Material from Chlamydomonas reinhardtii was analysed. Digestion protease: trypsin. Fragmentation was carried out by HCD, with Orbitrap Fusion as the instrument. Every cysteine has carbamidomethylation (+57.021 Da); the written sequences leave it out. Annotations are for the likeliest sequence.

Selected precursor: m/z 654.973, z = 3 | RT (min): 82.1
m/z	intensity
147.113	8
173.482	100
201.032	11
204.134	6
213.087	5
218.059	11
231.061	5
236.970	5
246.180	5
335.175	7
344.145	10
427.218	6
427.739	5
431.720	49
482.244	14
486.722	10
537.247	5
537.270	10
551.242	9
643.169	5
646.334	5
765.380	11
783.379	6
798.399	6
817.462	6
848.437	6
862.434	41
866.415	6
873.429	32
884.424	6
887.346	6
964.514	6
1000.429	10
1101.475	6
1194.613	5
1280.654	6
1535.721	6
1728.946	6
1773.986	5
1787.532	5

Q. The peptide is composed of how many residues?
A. Length: 18 residues.

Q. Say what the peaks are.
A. 147.113 (y1 +K); 204.134 (y2 +G); 335.175 (y3 +M); 537.270 (y5 +TT); 765.380 (y7 +DL); 862.434 (y8 +P); 431.720 (y8^2); 482.244 (y9^2 +T); 1280.654 (y12 +FGI); 873.429 (y16^2); 218.059 (b2 +GC); 887.346 (b8); 1000.429 (b9 +I); 1101.475 (b10 +T); 551.242 (b10^2); 213.087 (int(PD)); 427.218 (int(ITPD))

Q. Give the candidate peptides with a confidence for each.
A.
1) GCAQEHFGITPDLTTMGK - confident

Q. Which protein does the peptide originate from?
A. Glutamate-1-semialdehyde 2,1-aminomutase, chloroplastic (GSA, Q39566), residues 286 to 303.